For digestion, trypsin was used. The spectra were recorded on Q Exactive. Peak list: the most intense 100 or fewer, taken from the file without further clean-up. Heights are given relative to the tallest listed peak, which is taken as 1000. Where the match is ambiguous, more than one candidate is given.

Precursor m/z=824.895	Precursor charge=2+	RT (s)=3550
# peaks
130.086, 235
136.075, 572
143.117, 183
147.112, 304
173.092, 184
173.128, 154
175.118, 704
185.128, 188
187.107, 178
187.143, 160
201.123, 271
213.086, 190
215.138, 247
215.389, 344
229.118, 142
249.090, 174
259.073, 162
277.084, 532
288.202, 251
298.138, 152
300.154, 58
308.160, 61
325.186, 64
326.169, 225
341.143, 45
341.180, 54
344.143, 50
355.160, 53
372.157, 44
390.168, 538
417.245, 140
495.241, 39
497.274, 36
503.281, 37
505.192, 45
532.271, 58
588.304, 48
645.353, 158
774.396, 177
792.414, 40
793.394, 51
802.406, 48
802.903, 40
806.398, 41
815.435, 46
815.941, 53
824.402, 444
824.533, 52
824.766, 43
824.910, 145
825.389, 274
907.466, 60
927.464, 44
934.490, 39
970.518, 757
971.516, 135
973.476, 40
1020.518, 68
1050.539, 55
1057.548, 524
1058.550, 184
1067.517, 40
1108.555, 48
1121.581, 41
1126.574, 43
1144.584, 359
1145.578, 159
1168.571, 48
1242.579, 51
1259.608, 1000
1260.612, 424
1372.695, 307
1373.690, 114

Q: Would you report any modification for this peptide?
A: Modified: yes (oxidation on M1).

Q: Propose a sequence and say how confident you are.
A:
1. M(+15.99)ELDSSPVEIDELR (99%)

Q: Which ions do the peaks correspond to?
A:
- y1, 175.12
- internal-LD-CO, 201.12
- b2-CH4SO, 213.09
- internal-LD, 229.12
- a2, 249.09
- b2-H2O, 259.07
- b2, 277.08
- y2, 288.20
- b3-CH4SO, 326.17
- b3-H2O, 372.16
- b3, 390.17
- y3, 417.25
- b4, 505.19
- y4, 532.27
- y5, 645.35
- y6, 774.40
- y8, 970.52
- y8 iso1, 971.52
- y9, 1057.55
- y9 iso1, 1058.55
- y10-H2O, 1126.57
- y10, 1144.58
- y10 iso1, 1145.58
- y11-NH3, 1242.58
- y11, 1259.61
- y11 iso1, 1260.61
- y12, 1372.70
- y12 iso1, 1373.69

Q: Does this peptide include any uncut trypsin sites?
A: Count: 0.